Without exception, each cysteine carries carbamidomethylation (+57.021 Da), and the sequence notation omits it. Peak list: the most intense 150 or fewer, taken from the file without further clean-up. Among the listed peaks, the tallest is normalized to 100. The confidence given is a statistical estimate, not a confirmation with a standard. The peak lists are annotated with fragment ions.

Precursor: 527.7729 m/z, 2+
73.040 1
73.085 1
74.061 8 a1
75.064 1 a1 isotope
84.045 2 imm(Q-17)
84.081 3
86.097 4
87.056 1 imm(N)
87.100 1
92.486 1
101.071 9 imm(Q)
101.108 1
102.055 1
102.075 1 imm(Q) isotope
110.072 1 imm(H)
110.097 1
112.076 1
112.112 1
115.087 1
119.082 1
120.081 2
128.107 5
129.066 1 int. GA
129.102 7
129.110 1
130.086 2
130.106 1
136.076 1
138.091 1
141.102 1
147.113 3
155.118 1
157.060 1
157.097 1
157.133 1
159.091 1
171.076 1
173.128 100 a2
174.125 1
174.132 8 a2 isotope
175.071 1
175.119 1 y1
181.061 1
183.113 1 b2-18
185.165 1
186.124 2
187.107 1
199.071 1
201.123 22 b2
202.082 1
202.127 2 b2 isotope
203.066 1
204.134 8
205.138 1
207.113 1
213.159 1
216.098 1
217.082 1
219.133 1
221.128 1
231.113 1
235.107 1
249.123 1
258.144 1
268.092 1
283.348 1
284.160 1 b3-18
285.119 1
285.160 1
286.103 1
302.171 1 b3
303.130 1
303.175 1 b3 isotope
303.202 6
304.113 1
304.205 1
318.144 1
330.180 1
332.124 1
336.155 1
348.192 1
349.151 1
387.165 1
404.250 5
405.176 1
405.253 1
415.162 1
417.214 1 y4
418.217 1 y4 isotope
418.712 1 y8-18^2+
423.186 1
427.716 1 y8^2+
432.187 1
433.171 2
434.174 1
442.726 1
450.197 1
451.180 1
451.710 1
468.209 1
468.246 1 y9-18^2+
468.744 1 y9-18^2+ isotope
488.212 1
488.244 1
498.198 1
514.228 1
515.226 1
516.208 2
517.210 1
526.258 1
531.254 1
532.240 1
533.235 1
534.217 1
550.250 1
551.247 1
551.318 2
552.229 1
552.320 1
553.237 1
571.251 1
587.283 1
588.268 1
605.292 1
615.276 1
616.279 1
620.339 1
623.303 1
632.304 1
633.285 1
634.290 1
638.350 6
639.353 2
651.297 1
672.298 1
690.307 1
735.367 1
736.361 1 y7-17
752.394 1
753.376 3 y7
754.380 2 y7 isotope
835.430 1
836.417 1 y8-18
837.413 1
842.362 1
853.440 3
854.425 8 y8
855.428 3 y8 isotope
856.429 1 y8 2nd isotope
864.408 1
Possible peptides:
  TVTQHANGAR | low
Probably mixed in: TVTNSFTVGK, charge 2, m/z 527.28; its peaks: 147.113 y1; 204.134 y2; 303.202 y3; 404.250 y4; 551.318 y5; 638.350 y6; 752.394 y7; 853.440 y8

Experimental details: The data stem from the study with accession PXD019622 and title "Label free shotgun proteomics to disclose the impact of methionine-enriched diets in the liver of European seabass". Derived from Dicentrarchus labrax. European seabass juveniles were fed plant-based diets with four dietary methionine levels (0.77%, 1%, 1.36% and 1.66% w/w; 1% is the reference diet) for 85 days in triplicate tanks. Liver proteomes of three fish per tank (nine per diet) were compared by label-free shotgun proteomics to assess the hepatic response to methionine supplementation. Sample details: material: liver; time: 85 days of feeding. The digest was prepared with trypsin. Spectra from Q Exactive.